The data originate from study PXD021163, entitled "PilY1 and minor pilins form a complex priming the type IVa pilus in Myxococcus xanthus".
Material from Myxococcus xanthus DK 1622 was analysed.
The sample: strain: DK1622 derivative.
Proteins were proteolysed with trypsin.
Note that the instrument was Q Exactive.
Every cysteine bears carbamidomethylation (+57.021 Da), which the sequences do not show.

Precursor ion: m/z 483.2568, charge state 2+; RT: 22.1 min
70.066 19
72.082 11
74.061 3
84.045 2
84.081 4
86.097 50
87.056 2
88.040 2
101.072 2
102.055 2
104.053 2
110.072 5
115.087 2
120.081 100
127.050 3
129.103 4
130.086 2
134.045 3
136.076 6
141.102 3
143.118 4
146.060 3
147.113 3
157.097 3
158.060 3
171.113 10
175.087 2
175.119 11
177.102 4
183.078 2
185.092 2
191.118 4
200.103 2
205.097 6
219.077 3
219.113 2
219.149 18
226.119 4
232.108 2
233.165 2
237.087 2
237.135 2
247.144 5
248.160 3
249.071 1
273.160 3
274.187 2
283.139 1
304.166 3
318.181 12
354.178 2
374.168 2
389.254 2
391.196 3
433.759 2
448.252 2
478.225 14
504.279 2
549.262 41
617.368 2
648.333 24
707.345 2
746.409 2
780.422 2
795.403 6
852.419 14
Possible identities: {"LGFVASSER": "99%"}
Elemental formula: C42H68N12O14
Bond coverage: 8 of 8
Source protein: Kelch motif/HYR domain protein (MXAN_6245, Q1CYZ9)
Location: 312-320
Organism: Myxococcus xanthus
Precursor neutral mass: 964.499 Da
Labelled peaks:
* 72.08 = Imm-V
* 84.05 = Imm-E-H2O
* 86.10 = Imm-L/I
* 102.06 = Imm-E
* 120.08 = Imm-F
* 143.12 = a2
* 171.11 = b2
* 175.12 = y1
* 177.10 = GF-CO internal
* 205.10 = GF internal
* 219.15 = FV-CO internal
* 247.14 = FV internal
* 304.17 = y2
* 318.18 = b3
* 374.17 = y3-NH3
* 391.20 = y3
* 478.23 = y4
* 549.26 = y5
* 648.33 = y6
* 795.40 = y7
* 852.42 = y8